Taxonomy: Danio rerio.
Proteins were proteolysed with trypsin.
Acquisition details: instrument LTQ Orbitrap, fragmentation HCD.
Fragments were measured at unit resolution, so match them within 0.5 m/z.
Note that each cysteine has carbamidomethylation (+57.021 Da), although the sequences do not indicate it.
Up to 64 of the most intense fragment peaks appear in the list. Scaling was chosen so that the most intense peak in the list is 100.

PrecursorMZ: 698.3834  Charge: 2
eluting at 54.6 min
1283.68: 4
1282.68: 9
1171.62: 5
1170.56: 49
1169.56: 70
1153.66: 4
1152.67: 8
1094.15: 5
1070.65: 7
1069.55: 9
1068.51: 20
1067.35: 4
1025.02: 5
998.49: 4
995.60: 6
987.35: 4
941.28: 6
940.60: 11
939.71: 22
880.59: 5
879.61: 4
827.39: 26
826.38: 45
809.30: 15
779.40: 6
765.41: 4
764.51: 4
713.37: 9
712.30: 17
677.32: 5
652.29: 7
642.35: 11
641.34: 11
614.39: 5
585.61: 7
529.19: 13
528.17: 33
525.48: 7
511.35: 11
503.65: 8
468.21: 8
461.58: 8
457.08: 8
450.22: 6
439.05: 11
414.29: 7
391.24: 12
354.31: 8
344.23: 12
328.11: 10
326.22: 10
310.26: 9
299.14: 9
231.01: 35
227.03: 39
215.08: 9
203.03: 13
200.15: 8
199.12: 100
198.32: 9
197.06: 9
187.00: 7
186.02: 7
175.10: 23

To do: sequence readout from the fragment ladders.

With m/z 698.3834 and charge 2+, the precursor has a neutral mass of 1394.752 Da.

y ladder as read from the C-terminus, with water plus a proton (19.018) as the base:
y1 175.10: +156.08 = R
y3 391.24: +216.14 = a gap consistent with D + T, or E + S
y4 528.17: +136.93 = H
y5 641.34: +113.17 = L/I
y6 712.30: +70.96 = A
y7 826.38: +114.08 = N
y9 1068.51: +242.13 = a gap consistent with E + L/I, or K/Q + N
y10 1169.56: +101.05 = T
y11 1282.68: +113.12 = L/I
From the end of the y ladder to the whole peptide (MH+): 113.08 = L/I

We read the b series from the N-terminus, starting from a proton (1.007):
b2 227.03: +226.02 = a gap consistent with E + P, or L/I + L/I
b3 328.11: +101.08 = T

Sequence with mass gaps: LLT[242.13 Da]NALH[216.14 Da]R. L is written for L/I.

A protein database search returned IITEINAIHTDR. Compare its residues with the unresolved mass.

EI weighs 242.127, for the gap of 242.13.
TD weighs 216.075, for the gap of 216.14.
The whole peptide comes to 1394.752 Da, against 1394.752 measured.

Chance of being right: 99%
Peak assignments: 175.10: y1; 199.12: a2; 227.03: b2; 310.26: b3-H2O; 328.11: b3; 391.24: y3; 528.17: y4; 529.19: y4 M+1; 641.34: y5; 712.30: y6; 713.37: y6 M+1; 809.30: y7-NH3; 826.38: y7; 827.39: y7 M+1; 1068.51: y9; 1069.55: y9 M+1; 1169.56: y10; 1170.56: y10 M+1; 1282.68: y11; 1283.68: y11 M+1